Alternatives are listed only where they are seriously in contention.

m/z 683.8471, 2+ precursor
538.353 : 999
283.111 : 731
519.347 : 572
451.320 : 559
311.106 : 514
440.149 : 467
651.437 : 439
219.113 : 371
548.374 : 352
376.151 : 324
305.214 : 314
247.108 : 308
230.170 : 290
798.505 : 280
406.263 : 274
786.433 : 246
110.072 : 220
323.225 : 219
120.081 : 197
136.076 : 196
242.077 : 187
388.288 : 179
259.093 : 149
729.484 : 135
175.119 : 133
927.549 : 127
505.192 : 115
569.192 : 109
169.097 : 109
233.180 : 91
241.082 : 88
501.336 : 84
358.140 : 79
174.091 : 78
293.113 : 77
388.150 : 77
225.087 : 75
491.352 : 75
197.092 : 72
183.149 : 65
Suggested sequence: M(ox)YEEFLSK(tmtpro)
ID confidence: confident
Mods: oxidation on M1 and a TMTpro tag on K8; Monoisotopic mass: 1365.6811 Da; Precursor mass error: -1.1 ppm; Share of listed intensity explained: 60%; Bonds covered: 6 of 7; Precursor neutral mass: 1365.680 Da; Stretches of unproven order: M1-Y2
Annotation: 120.081 imm(F) | 136.076 imm(Y) | 241.082 internal EE-H2O | 247.108 b2-CH4SO | 259.093 internal EE | 283.111 a2 | 293.113 internal YE | 305.214 tag ion | 311.106 b2 | 376.151 b3-CH4SO | 440.149 b3 | 451.320 y1 | 505.192 b4-CH4SO | 538.353 y2 | 569.192 b4 | 651.437 y3 | 798.505 y4 | 927.549 y5

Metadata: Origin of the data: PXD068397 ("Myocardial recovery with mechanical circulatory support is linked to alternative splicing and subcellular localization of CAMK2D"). Sample from Homo sapiens. Protease for the digest: trypsin. Mass spectrometer used: Q Exactive HF-X. Where isotope peaks gave a fragment's charge, it was converted to its singly charged m/z.